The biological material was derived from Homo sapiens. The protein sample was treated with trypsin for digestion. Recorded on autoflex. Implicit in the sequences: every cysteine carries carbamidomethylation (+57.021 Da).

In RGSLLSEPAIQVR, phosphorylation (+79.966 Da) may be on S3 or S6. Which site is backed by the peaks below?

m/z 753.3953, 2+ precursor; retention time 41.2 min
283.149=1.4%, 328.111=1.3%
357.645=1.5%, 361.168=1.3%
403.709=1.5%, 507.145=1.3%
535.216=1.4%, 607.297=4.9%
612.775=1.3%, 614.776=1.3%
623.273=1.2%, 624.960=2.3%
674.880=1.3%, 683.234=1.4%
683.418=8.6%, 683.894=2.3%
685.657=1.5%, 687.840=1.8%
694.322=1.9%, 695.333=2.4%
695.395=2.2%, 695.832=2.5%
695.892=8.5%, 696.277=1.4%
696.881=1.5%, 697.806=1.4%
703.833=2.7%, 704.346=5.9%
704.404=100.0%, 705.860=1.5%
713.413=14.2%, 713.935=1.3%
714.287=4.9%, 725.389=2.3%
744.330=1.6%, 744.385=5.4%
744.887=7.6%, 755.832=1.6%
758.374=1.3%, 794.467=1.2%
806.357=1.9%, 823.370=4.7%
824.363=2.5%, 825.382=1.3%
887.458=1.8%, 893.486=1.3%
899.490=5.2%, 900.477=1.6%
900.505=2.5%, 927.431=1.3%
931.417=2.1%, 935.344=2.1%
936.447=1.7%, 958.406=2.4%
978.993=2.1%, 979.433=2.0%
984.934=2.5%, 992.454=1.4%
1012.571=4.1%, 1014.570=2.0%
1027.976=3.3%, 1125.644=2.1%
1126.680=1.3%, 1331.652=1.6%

The site turns out to be S3: RGS[+79.9663]LLSEPAIQVR. The modification must be on S3, not on S6, to fit b5 at 607.297, y8 at 899.490 and y9 at 1012.571.

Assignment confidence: near certain, 99%
Interpreted peaks: parent-H3PO4^2 = 704.404 | y6 = 683.418 | parent-NH3^2 = 744.887 | parent-H2O^2 = 744.385 | y8 = 899.490 | b5 = 607.297 | b7 = 823.370 | y9 = 1012.571 | b7-H3PO4 = 725.389 | y10 = 1125.644 | b6 = 694.322 | b7-NH3 = 806.357 | b12 = 1331.652 | b3-H3PO4 = 283.149 | b9-H3PO4 = 893.486 | y7-H2O = 794.467